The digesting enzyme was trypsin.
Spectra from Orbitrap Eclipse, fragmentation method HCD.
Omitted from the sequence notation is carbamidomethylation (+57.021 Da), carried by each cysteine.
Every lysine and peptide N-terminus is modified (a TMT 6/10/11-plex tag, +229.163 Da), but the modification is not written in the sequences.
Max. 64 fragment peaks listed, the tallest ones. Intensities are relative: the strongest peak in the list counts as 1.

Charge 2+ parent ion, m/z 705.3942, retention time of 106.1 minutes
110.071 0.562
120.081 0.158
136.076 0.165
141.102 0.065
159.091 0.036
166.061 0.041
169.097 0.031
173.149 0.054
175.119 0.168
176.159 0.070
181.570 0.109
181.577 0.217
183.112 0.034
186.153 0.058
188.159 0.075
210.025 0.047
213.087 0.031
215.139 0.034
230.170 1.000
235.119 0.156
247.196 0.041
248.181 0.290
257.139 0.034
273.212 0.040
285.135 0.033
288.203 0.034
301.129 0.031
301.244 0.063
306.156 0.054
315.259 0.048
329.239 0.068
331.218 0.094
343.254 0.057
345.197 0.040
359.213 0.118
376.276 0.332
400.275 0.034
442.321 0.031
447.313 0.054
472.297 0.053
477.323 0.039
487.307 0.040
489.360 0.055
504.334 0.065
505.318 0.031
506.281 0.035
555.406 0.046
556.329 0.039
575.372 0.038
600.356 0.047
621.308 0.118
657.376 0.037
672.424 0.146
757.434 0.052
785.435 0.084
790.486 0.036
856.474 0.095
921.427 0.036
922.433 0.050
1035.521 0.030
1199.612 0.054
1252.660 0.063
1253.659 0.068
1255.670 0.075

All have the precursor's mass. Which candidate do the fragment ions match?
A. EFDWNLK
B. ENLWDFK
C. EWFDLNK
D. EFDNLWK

A, i.e. EFDWNLK. Ion matches (b and y): 6 for A, 2 for B, 2 for C and 4 for D.

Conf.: 0.95
Peak labels:
* 376.276 = y1
* 489.360 = y2
* 359.213 = b1
* 506.281 = b2
* 621.308 = b3
* 921.427 = b5
* 331.218 = a1
* 120.081 = immonium F
* 159.091 = immonium W
* 230.170 = tag ion